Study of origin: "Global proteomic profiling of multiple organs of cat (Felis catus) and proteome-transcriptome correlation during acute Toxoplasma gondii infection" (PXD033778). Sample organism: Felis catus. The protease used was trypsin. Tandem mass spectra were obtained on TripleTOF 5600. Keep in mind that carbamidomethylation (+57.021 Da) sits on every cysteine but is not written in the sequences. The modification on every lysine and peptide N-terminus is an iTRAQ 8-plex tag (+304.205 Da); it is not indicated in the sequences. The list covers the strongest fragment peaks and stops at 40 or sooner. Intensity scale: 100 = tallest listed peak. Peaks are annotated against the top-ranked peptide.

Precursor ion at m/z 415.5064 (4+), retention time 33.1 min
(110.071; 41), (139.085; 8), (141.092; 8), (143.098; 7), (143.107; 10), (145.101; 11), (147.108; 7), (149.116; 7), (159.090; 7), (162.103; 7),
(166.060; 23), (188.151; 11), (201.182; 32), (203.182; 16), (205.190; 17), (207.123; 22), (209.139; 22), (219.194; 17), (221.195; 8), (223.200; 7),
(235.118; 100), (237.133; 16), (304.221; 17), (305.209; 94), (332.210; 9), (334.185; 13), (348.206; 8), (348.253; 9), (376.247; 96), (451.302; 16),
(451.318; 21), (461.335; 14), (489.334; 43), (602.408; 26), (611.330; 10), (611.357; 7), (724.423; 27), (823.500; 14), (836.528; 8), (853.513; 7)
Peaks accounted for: 451.318 (y1 +K), 611.357 (y2 +C), 724.423 (y3 +L), 823.500 (y4 +V), 376.247 (b1 +A), 489.334 (b2 +L), 602.408 (b3 +L), 836.528 (b5 +PH), 348.253 (a1), 461.335 (a2), 334.185 (int PHV), 110.071 (immonium H)
First choice: ALLPHVLCK
Reliability: firm, 99%
Theoretical neutral mass: 1658.0163 Da
Precursor error: -11.9 ppm
Explained intensity: 38%
Backbone bonds with an ion: 7 of 8
Protein match: Uncharacterized protein (HNRNPUL2, A0ABI7YLJ9)
Species: Felis catus
Neutral mass: 1657.996 Da
Residues whose order the peaks leave open: P4-H5